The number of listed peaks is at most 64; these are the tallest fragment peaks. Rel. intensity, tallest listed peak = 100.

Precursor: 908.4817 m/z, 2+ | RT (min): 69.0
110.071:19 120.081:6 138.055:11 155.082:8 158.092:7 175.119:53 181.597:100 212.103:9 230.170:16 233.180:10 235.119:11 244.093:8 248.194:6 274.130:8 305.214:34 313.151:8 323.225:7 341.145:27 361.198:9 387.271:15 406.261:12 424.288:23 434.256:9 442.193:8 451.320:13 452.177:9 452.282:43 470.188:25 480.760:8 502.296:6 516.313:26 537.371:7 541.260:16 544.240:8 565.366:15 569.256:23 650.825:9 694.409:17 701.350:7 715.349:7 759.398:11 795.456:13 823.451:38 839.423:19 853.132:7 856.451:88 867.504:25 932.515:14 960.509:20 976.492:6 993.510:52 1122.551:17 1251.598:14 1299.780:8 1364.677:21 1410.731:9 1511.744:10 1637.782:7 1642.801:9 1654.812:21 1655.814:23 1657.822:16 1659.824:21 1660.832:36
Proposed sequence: (+304.21)-FLEEHPGGEEVLR (0.99)
Mods: a TMTpro tag on the N-terminus
Elemental formula: C75[13C]7H127N19[15N]2O25
Backbone bonds with an ion: 9 of 12
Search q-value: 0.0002
Protein's organism: Mus musculus
Observed mass: 1814.949 Da
Residues the ladder does not order: G7-E9, V11-L12
Assignments:
- immonium H, 110.071
- immonium F, 120.081
- int(PG), 155.082
- y1-NH3, 158.092
- y1, 175.119
- int(PGG), 212.103
- int(HP), 235.119
- int(GGE), 244.093
- intact tag, 305.214
- int(PGGE), 341.145
- y3, 387.271
- a1, 424.288
- b1, 452.282
- int(PGGEE), 470.188
- y4, 516.313
- a2, 537.371
- b2, 565.366
- int(PGGEEV), 569.256
- b9^2, 650.825
- b3, 694.409
- b10^2, 715.349
- y7, 759.398
- a4, 795.456
- b4, 823.451
- y8-NH3, 839.423
- y8, 856.451
- a5, 932.515
- b5, 960.509
- y9-NH3, 976.492
- y9, 993.510
- y10, 1122.551
- y11, 1251.598
- y12, 1364.677

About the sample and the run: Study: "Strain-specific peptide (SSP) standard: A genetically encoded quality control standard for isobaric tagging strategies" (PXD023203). The sample was sourced from Mus musculus. Sample details: material: liver; mixed channels: liver from 8 mouse strains (129S1/SvImJ, A/J, C57BL/6J, CAST/EiJ, NOD/ShiLtJ, NZO/HlLtJ, PWK/PhJ, WSB/EiJ). Protease: trypsin. Instrument: Orbitrap Eclipse; fragmentation: HCD.